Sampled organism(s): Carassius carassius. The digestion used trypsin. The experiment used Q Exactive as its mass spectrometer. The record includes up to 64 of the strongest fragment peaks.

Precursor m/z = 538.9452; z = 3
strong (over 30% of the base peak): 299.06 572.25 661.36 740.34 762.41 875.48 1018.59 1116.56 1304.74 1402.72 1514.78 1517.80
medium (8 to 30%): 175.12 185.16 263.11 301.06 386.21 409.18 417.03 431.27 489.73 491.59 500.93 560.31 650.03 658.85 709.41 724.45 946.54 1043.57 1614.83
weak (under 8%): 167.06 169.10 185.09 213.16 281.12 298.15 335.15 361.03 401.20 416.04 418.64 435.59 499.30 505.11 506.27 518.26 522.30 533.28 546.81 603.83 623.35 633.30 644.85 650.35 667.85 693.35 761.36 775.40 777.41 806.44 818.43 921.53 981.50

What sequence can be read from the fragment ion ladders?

The precursor at m/z 538.9452 with charge 3+ has a neutral mass of 1613.814 Da.

For the y series, read from the C-terminus and start from water plus a proton (19.018):
y1 175.12: +156.10 = R
y3 431.27: +256.15 = a mass that would fit K + Q
y4 560.31: +129.04 = E
y5 661.36: +101.05 = T
y6 762.41: +101.05 = T
y8 946.54: +184.13 = a mass that would fit A + L/I
y9 1043.57: +97.03 = P
From: last y ion; to: whole peptide (MH+); difference: 571.25 = an unresolved gap

b ions in order from the N-terminus, measured from a proton (1.007):
b? 281.12: +280.11 = an unresolved gap
b? 409.18: +128.06 = Q
b? 572.25: +163.07 = Y
b? 740.34: +168.09 = a mass that would fit A + P

Between the cleavages of b 740.34 and y 946.54, by the precursor mass: 71.05 = A
Between the cleavages of b 740.34 and y 762.41, by the precursor mass: 113.08 = L/I

From these steps alone: <gap 280.11>QYPALTTE<gap 256.15>R. Each L may be isoleucine.

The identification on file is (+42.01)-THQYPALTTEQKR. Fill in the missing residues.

280.11 Da is (+42.01)-TH, whose residues add up to 280.117.
256.15 Da is QK, whose residues add up to 256.154.
Whole peptide: calculated 1613.816 Da, measured 1613.814.

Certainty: 0.99
Fragment annotation:
175.12,y(1)
431.27,y(3)
560.31,y(4)
661.36,y(5)
762.41,y(6)
946.54,y(8)
1043.57,y(9)
522.30,y(9)++
603.83,y(10)++
667.85,y(11)++
281.12,b(2)
409.18,b(3)
572.25,b(4)
335.15,b(5)++
740.34,b(6)
658.85,y(11)-H2O++
263.11,b(2)-H2O
1614.83,precursor